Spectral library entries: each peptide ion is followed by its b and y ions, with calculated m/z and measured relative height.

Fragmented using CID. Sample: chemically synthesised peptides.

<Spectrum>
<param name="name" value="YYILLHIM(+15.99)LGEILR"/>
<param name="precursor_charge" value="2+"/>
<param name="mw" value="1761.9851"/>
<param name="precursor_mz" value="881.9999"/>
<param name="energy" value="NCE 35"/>
<Mz>1097.614 960.555 847.471 803.445 1210.698 662.394 440.218 916.529 553.302 718.937 327.134 587.351 700.435 1475.797 549.310 288.203 588.828 605.852 666.386 800.468 1063.564 1176.649 1323.782 1588.881 401.287 530.330 794.944 1233.670 1362.713 681.860 738.402</Mz>
<rel>999 551 448 379 379 310 276 276 241 241 172 172 172 172 138 103 103 103 103 103 103 103 103 103 69 69 69 69 69 34 34</rel>
<ion>"y9" "y8" "y7" "b6" "y10" "y11^2" "b3" "b7" "b4" "y12^2" "b2" "y5" "y6" "b12" "y9^2" "y2" "b9^2" "y10^2" "b5" "y13^2" "b8" "b9" "y11" "b13" "y3" "y4" "b13^2" "b10" "b11" "b11^2" "b12^2"</ion>
</Spectrum>

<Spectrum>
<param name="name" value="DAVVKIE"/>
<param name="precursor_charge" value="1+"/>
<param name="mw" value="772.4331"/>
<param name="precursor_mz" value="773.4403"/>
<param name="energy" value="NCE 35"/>
<Mz>626.387 385.208 286.140 389.239 513.303 488.308 658.413 587.376</Mz>
<rel>999 320 250 190 150 140 90 30</rel>
<ion>"b6" "b4" "b3" "y3" "b5" "y4" "y6" "y5"</ion>
</Spectrum>

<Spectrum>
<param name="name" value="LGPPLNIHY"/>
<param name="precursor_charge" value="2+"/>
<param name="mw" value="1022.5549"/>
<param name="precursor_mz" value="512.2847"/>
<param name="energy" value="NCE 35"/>
<Mz>427.232 455.743 756.404 421.748 182.081 842.488 853.457 910.478</Mz>
<rel>999 130 50 30 20 20 20 20</rel>
<ion>"y7^2" "y8^2" "y6" "b8^2" "y1" "b8" "y7" "y8"</ion>
</Spectrum>

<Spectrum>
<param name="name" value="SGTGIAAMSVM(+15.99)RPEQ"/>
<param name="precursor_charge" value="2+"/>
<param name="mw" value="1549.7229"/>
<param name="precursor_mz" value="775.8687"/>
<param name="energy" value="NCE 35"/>
<Mz>862.409 1178.566 993.449 1135.523 676.308 1064.486 529.273 702.834 373.172 703.842 1022.465 689.329 653.318 558.288 1404.661 416.214 487.251 1248.608 875.429 589.786 303.130 638.313 624.807 732.353 532.747 497.228 568.265 1275.618 1305.629</Mz>
<rel>999 879 779 749 709 689 609 609 360 300 290 210 180 140 120 110 90 90 70 60 50 50 40 40 30 20 20 20 20</rel>
<ion>"y7" "b12" "y8" "y10" "y5" "y9" "y4" "b14^2" "y3" "y13^2" "b11" "b8" "y12^2" "b7" "b14" "b5" "b6" "y11" "b10" "b12^2" "b4" "b13^2" "y11^2" "y14^2" "y9^2" "y8^2" "y10^2" "b13" "y12"</ion>
</Spectrum>

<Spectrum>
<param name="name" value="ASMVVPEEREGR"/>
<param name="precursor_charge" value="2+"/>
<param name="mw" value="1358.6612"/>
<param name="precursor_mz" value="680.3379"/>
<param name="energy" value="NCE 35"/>
<Mz>872.422 1128.535 436.715 389.185 361.183 646.327 517.284 232.140 971.490 290.117 488.254 486.249 1185.557 535.783 601.303 644.819 999.493 500.250 714.349 843.392 1070.559 775.369 564.771 1201.599</Mz>
<rel>999 500 460 370 310 250 230 220 210 140 130 120 120 100 100 60 50 30 30 30 30 20 10 10</rel>
<ion>"y7" "b10" "y7^2" "b4" "y3" "y5" "y4" "y2" "y8" "b3" "b5" "y8^2" "b11" "y9^2" "y10^2" "y11^2" "b9" "b9^2" "b7" "b8" "y9" "y6" "b10^2" "y10"</ion>
</Spectrum>

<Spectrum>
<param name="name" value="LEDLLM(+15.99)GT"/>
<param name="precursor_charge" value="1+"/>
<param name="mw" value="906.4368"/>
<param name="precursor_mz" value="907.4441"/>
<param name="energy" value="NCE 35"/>
<Mz>731.364 788.386 584.329 471.245 437.206 358.161 324.122 794.360</Mz>
<rel>999 519 280 190 100 90 50 40</rel>
<ion>"b6" "b7" "b5" "b4" "y4" "b3" "y3" "y7"</ion>
</Spectrum>

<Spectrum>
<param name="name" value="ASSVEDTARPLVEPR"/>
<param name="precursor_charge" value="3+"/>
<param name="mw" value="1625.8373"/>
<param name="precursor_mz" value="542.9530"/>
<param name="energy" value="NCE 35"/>
<Mz>734.891 641.841 710.420 459.220 577.320 355.713 469.283 519.806 691.375 474.219 433.764 778.407 272.172 678.344 917.432 159.076 500.283 507.746 613.367 690.294 345.177 401.214 761.331</Mz>
<rel>999 769 369 292 246 231 200 154 154 138 92 92 61 61 61 31 31 31 31 31 15 15 15</rel>
<ion>"y13^2" "y11^2" "y6" "b9^2" "y10^2" "y6^2" "y8^2" "y9^2" "y12^2" "b5" "y7^2" "y14^2" "y2" "b13^2" "b9" "b2" "y4" "b10^2" "y5" "b7" "b4" "y3" "b8"</ion>
</Spectrum>

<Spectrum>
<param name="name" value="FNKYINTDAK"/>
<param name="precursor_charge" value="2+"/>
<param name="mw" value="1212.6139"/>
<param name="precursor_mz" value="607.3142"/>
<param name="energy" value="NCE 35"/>
<Mz>824.415 661.352 996.479 476.759 952.510 218.150 548.267 553.277 534.261 262.119 666.361 390.214 434.225 1067.516 333.177 780.404 881.452</Mz>
<rel>999 500 480 380 300 260 240 210 180 110 110 80 60 60 30 30 20</rel>
<ion>"y7" "y6" "b8" "y8^2" "y8" "y2" "y5" "b4" "b9^2" "b2" "b5" "b3" "y4" "b9" "y3" "b6" "b7"</ion>
</Spectrum>